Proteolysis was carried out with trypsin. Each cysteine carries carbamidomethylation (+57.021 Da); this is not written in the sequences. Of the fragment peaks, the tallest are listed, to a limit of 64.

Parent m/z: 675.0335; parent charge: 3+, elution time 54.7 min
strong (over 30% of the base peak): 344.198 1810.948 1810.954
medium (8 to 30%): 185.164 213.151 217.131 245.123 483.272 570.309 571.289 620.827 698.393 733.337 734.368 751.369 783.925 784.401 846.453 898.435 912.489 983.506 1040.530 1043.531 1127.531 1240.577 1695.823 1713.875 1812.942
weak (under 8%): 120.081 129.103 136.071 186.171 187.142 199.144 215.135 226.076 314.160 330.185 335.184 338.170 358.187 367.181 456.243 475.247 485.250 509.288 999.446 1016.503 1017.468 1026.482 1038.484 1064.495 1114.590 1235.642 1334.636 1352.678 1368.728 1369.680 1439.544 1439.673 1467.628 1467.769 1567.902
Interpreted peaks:
mz,ion
120.081,imm F
185.164,a2+
344.198,int(VPF)
367.181,y6++
620.827,y11++
733.337,y6+
734.368,y13++
783.925,y14++
846.453,y7+
983.506,y8+
1040.530,y9+
1127.531,y10+
1467.769,y13+
1713.875,y15+
1810.948,y16+
Assignment: LVPFVVQLSGHLAQETER (prob. 0.99)
Modifications: none
Molecular formula: C91H147N25O27
Calculated monoisotopic mass: 2022.0898 Da
Precursor error: -5.5 ppm
Matched intensity: 46%
Bonds covered: 10 of 17
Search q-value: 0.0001
Neutral mass: 2022.079 Da
Order taken from the database: L1-V2, V6-Q7, A13-R18